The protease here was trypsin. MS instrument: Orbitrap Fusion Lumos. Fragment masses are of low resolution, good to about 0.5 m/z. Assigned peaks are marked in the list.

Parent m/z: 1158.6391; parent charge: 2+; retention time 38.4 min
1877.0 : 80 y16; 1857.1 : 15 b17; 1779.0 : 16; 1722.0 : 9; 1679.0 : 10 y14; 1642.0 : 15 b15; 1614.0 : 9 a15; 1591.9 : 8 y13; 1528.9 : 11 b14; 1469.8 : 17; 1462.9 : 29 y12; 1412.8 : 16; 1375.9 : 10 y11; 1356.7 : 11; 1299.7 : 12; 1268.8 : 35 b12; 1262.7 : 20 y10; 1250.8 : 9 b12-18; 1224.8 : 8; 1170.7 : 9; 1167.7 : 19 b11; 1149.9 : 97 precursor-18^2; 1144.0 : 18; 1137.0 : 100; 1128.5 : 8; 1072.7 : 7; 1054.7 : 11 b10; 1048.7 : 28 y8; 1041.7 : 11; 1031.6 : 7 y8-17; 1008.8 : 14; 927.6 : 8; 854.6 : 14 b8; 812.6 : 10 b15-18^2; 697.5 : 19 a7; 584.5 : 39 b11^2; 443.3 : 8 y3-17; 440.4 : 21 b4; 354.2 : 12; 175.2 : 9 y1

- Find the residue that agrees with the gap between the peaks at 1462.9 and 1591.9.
  The step is 129.0; glutamate (E) has residue mass 129.0 and matches it.

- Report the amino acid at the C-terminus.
  It is arginine (R).

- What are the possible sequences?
  LAVRPTSESIITPYISQWVR
Assignment confidence: 99%

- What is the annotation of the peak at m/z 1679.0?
  Peak m/z 1679.0 -> y14: the last 14 residues (SESIITPYISQWVR), charge 1+.

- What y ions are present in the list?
  y1, y8, y10, y11, y12, y13, y14 and y16.

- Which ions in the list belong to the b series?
  b4, b8, b10, b11, b12, b14, b15 and b17.

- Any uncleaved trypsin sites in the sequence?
  Zero.